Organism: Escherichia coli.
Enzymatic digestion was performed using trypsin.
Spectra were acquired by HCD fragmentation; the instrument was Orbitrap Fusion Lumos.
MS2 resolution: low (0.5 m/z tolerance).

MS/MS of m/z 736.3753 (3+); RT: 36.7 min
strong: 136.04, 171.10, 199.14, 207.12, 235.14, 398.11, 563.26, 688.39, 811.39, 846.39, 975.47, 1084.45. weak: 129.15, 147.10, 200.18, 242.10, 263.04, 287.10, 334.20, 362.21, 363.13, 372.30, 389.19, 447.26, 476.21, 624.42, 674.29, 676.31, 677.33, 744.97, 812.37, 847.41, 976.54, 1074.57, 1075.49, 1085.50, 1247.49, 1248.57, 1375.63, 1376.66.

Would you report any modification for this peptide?
Nope.

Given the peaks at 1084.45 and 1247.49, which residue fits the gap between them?
Gap: 163.04 | Match: tyrosine (Y) | Residue mass: 163.06

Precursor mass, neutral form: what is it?
2206.104 Da, where the mass equals 3 times (m/z − 1.00728).

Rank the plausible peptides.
{"VVYAQSALGAYSSVHNINADK": "99%"}

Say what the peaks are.
129.15 y1-H2O; 136.04 immonium Y; 147.10 y1; 171.10 a2; 199.14 b2; 334.20 a3; 362.21 b3; 447.26 y4; 624.42 y11++; 674.29 y6; 688.39 y13++; 744.97 y14++; 811.39 y7; 812.37 y7 isotope; 1084.45 y10; 1085.50 y10 isotope; 1247.49 y11; 1248.57 y11 isotope; 1375.63 y13; 1376.66 y13 isotope

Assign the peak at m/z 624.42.
The signal at m/z 624.42 corresponds to y11++, namely the last 11 residues (YSSVHNINADK), charge 2+.

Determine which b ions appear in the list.
b2 and b3.

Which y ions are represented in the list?
y1, y4, y6, y7, y10, y11, y13 and y14.

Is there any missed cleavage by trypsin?
The peptide contains none.